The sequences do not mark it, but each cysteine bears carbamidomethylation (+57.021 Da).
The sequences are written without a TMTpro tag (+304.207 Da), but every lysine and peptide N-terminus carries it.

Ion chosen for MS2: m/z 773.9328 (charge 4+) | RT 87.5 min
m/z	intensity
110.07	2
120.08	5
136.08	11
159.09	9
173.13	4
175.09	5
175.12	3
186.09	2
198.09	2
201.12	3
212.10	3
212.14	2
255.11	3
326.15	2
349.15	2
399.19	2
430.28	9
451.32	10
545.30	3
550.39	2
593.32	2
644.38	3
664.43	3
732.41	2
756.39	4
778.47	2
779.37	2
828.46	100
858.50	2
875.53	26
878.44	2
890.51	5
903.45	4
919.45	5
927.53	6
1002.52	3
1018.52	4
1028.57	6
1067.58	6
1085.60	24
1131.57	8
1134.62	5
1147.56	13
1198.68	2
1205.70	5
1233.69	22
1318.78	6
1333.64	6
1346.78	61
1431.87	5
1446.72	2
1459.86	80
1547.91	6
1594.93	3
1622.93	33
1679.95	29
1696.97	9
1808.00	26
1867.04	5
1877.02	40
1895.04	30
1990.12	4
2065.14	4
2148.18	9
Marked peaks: y1 = 175.12, y4 = 430.28, y5 = 545.30, y6 = 644.38, y8 = 828.46, y9 = 927.53, y10 = 1028.57, y11 = 1085.60, y12 = 1198.68, b7 = 1134.62, b8 = 1233.69, b9 = 1346.78, b10 = 1459.86, b11 = 1622.93, b12 = 1679.95, b13 = 1808.00, b14 = 1895.04, b16 = 2065.14, y11-18 = 1067.58, b14-18 = 1877.02, b15-18 = 1990.12, b17-18 = 2148.18, a8 = 1205.70, a9 = 1318.78, a10 = 1431.87, a11 = 1594.93, a14 = 1867.04, internal-SI-28 = 173.13, internal-GQ = 186.09, internal-SI = 201.12, internal-YGQ = 349.15, internal-PSVD = 399.19, imm(Y) = 136.08
Possible peptides: {"YGIRPENVIIYGQSIGTVPSVDLAAR": "secure"}
Share of listed intensity explained: 78%
Bonds covered: 16 of 25
Source protein: Alpha/beta hydrolase domain-containing protein 17B (Abhd17b, Q6AY17)
Protein's organism: Rattus norvegicus
Stretches of unproven order: Y1-N7, P19-S20, L23-A25

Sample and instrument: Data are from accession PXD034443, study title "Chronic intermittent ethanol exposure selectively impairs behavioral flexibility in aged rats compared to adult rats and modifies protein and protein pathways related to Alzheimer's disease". In terms of species, the sample is from Rattus norvegicus. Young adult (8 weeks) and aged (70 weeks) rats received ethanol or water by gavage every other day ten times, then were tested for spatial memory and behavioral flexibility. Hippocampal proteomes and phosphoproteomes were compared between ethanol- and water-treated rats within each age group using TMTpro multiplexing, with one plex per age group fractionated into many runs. The sample: material: hippocampus; time: young adult (8 weeks old at start); tmt mix: ethanol gavage and water gavage rats; fraction: 11. The peptides come from proteins digested with trypsin. The peptides were measured on Q Exactive HF.